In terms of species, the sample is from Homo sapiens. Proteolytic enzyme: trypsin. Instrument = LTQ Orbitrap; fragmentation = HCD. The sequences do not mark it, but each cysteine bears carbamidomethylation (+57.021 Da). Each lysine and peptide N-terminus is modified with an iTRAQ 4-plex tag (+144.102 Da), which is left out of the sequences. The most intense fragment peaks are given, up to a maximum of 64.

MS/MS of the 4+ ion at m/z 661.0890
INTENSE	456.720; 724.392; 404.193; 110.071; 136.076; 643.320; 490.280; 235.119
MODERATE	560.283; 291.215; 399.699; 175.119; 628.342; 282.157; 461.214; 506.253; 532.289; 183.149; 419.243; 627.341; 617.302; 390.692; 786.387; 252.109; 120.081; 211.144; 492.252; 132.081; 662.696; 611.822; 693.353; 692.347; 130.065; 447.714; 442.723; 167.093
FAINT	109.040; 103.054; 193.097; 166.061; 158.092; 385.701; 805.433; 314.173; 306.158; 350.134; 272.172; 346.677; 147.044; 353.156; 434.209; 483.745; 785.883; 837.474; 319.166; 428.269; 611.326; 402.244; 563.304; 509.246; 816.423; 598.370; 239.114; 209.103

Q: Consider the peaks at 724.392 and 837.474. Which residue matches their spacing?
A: It works out to 113.082, which fits leucine or isoleucine (L/I) (residue mass 113.084).

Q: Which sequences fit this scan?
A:
* SGDGVTHNVPIYEGYALPHAIMR | near certain

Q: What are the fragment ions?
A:
175.119 y1
306.158 y2
419.243 y3
490.280 y4
627.341 y5
314.173 y5²⁺
724.392 y6
837.474 y7
404.193 b3
461.214 b4
560.283 b5
399.699 b7²⁺
456.720 b8²⁺
506.253 b9²⁺
611.326 b11²⁺
785.883 b14²⁺
158.092 y1-NH3
643.320 b6-H2O
390.692 b7-H2O²⁺
447.714 b8-H2O²⁺
532.289 a5
183.149 int. PI-CO
209.103 int. HA
211.144 int. PI
235.119 int. PH
239.114 int. TH
252.109 int. HN
350.134 int. YEG
353.156 int. THN
110.071 imm H
136.076 imm Y
786.387 b14²⁺ isotope